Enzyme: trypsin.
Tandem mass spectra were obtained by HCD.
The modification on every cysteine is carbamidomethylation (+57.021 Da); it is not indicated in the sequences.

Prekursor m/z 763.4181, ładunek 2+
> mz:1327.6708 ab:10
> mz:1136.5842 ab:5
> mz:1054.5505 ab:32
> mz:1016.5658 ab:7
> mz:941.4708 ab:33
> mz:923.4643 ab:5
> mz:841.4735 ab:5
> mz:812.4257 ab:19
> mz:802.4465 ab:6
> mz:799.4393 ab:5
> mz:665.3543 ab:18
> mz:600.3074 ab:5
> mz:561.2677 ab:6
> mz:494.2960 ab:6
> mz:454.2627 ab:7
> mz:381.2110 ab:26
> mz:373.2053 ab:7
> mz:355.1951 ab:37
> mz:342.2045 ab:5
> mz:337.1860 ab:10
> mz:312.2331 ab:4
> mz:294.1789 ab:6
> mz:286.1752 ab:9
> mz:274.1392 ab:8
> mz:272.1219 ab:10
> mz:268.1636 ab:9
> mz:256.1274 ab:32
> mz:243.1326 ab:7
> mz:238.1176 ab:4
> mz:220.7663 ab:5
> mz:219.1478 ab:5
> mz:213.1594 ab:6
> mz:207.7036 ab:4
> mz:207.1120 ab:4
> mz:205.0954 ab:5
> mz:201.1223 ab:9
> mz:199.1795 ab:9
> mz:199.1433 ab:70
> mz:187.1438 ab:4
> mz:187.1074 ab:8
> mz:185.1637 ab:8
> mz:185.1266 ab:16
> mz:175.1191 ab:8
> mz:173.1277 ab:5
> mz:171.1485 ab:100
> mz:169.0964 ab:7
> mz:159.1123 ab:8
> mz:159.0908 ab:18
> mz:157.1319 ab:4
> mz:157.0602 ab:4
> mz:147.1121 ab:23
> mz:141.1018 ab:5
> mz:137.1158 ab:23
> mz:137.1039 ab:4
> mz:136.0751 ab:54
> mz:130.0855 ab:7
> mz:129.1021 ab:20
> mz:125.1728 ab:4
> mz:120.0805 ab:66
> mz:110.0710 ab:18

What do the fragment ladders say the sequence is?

The precursor at m/z 763.4181, charge 2+, has a neutral mass of 1524.822 Da.

y ions read from the C-terminal end; the starting point is water plus a proton (19.018):
y1 147.1121: +128.0943 = K
y2 294.1789: +147.0668 = F
y3 381.2110: +87.0321 = S
y4 494.2960: +113.0850 = L/I
y6 665.3543: +171.0583 = tentatively G + N, order unknown
y7 812.4257: +147.0714 = F
y8 941.4708: +129.0451 = perhaps E
y9 1054.5505: +113.0797 = L/I
y? 1327.6708: +273.1203 = tentatively C(+57.02) + L/I, or S + W, order unknown
Mass difference, last y ion to MH+: 198.16 = an open gap

From the N-terminus, the b series, with one proton (1.007) as its origin:
b2 199.1433: +198.1360 = perhaps V + V
b3 286.1752: +87.0319 = S
b4 373.2053: +87.0301 = S

Across the two ladders, b 373.2053 to the complement of y 1054.5505: 99.08 = V

These steps get as far as {198.1360}SSVL{129.0451}F{171.0583}LSFK, leaving the gaps open. L = Leu or Ile.

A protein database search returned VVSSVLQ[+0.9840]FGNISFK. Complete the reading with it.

The gap of 198.1360 is VV, calculated 198.137.
The gap of 129.0451 is Q[+0.9840], calculated 129.043.
The gap of 171.0583 is GN, calculated 171.064.
The peptide's calculated mass is 1524.819 Da.

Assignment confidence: 99%
Matched peaks: imm. F 120.0805, y1-18 129.1021, y1-17 130.0855, y1 147.1121, internal VS-28 159.1123, internal VS-18 169.0964, a2 171.1485, internal IS-28 173.1277, internal VL-28 185.1637, internal VS 187.1074, b2 199.1433, internal IS 201.1223, internal FG 205.0954, internal VL 213.1594, internal LQ[+0.9840] 243.1326, internal VSS-18 256.1274, b3-18 268.1636, internal VSS 274.1392, b3 286.1752, y2 294.1789, b4-18 355.1951, b4 373.2053, y3 381.2110, b5-18 454.2627, y4 494.2960, y6 665.3543, y7 812.4257, y8-18 923.4643, y8 941.4708, y9 1054.5505, y10-17 1136.5842, y12 1327.6708